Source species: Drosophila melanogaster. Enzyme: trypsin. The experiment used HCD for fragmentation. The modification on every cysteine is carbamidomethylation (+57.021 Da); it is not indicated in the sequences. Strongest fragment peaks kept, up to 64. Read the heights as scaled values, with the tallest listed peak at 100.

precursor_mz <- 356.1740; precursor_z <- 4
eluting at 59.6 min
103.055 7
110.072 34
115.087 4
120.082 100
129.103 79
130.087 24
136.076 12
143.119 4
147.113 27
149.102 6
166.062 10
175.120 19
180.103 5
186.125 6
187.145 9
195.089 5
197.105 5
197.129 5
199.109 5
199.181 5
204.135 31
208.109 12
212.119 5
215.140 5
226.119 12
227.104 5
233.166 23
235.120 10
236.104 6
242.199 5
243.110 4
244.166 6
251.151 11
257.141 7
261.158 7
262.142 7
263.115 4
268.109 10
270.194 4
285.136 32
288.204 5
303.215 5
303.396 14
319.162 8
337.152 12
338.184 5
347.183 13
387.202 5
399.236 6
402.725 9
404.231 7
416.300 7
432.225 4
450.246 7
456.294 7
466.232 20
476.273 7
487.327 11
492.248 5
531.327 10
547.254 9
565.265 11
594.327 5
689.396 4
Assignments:
- 147.113: y1
- 204.135: y2
- 319.162: y3
- 466.232: y4
- 594.327: y5
- 285.136: b2
- 129.103: y1-H2O
- 130.087: y1-NH3
- 186.125: y2-H2O
- 257.141: a2
- 492.248: DTKF internal
- 110.072: immonium H
- 120.082: immonium F
Candidate: FHPETDTKFDGK
Conf.: 99%
Close rivals: none
Chemical formula: C64H92N16O21; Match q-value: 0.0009; Neutral mass: 1420.667 Da; Order not fixed by the main ion series: F1-H2, P3-T7